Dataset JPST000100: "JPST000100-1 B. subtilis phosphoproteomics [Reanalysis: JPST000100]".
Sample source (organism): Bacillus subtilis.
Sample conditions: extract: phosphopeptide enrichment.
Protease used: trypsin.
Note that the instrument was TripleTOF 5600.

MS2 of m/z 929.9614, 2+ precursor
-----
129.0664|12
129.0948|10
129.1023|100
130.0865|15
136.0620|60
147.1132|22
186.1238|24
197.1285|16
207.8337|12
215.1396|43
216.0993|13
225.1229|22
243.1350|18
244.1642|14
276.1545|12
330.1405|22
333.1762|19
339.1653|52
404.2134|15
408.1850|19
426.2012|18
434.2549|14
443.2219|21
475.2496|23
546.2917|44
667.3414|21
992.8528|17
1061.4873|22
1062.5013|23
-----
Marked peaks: 129.0664 = AG internal, 186.1238 = GK internal, 215.1396 = a2, 216.0993 = SQ internal, 225.1229 = b2-H2O, 243.1350 = b2, 276.1545 = y2, 330.1405 = NSQ internal, 333.1762 = y3, 339.1653 = b3-H2O, 404.2134 = y4, 426.2012 = b4-H2O, 443.2219 = INSQ internal, 475.2496 = y5, 546.2917 = y6, 667.3414 = b6-H2O, 1061.4873 = y11
First choice: EINSQLLNGQSEAAAGKE
Match probability: 0.90
Alternatives: -
Molecular formula: C76H127N23O31
Calculated monoisotopic mass: 1857.9068 Da
Mass error: +0.8 ppm
Intensity explained: 55%
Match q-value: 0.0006
From protein: Glutamate/serine transporter AimA (aimA, Q45577)
Position in protein: 522-539
Protein's organism: Bacillus subtilis
Neutral mass: 1857.908 Da
Order taken from the database: E1-I2, N3-L7, N8-E12, K17-E18